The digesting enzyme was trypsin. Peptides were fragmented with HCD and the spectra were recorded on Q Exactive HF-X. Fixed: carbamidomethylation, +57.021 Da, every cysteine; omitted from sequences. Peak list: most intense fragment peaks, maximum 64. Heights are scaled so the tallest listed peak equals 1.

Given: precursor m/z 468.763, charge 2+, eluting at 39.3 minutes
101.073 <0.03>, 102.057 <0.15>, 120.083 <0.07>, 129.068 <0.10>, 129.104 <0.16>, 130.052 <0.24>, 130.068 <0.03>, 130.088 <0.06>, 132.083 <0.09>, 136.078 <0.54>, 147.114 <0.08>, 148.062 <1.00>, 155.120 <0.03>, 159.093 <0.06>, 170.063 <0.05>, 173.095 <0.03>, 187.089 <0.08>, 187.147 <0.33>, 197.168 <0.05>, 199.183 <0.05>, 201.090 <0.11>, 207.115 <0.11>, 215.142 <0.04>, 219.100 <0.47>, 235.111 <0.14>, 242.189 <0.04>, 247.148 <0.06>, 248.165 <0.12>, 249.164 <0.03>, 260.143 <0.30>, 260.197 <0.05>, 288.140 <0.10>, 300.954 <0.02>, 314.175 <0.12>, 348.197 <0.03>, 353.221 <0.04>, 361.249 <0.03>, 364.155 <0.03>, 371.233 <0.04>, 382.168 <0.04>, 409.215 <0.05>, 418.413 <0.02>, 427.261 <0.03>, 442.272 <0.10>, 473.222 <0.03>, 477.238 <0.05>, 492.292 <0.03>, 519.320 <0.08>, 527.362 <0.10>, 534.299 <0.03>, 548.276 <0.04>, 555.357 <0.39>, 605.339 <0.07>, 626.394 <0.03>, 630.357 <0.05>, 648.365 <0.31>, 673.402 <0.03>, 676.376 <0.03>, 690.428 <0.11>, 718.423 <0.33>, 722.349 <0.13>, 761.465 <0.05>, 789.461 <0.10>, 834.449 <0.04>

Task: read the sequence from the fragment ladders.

In neutral form, the 2+ precursor at m/z 468.763 has a mass of 935.511 Da.

Take water plus a proton (19.018) as the start and read the y series from the C-terminus:
y1 148.062: +129.044 = E
y2 219.100: +71.038 = A
y3 382.168: +163.068 = Y
Remaining mass between the last y ion and MH+: 554.35 = a stretch that the mass alone does not identify

b series, reading in from the N-terminus, initial value a proton (1.007):
b2 242.189: +241.182 = a gap that could be K + L/I
b3 371.233: +129.044 = E
b4 442.272: +71.039 = A
b5 555.357: +113.085 = L/I
b6 718.423: +163.066 = Y
b7 789.461: +71.038 = A
What remains between the final b ion and the whole peptide (MH+, less water)? 129.05 = E

That gives <241.182>EALYAE; these steps do not settle the rest. L stands for leucine or isoleucine, which have the same mass.

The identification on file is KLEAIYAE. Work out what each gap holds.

241.182 = KL (calculated 241.179)
The whole peptide comes to 935.496 Da, against 935.511 measured.

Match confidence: 99%
Interpreted peaks: 102.057 E immonium; 130.052 y1-H2O+; 136.078 Y immonium; 148.062 y1+; 201.090 y2-H2O+; 207.115 int(YA-CO); 219.100 y2+; 235.111 int(YA); 242.189 b2+; 314.175 int(LEA); 348.197 int(AIY); 353.221 b3-H2O+; 364.155 y3-H2O+; 371.233 b3+; 382.168 y3+; 427.261 int(LEAI); 442.272 b4+; 477.238 y4-H2O+; 527.362 a5+; 548.276 y5-H2O+; 555.357 b5+; 690.428 a6+; 718.423 b6+; 761.465 a7+; 789.461 b7+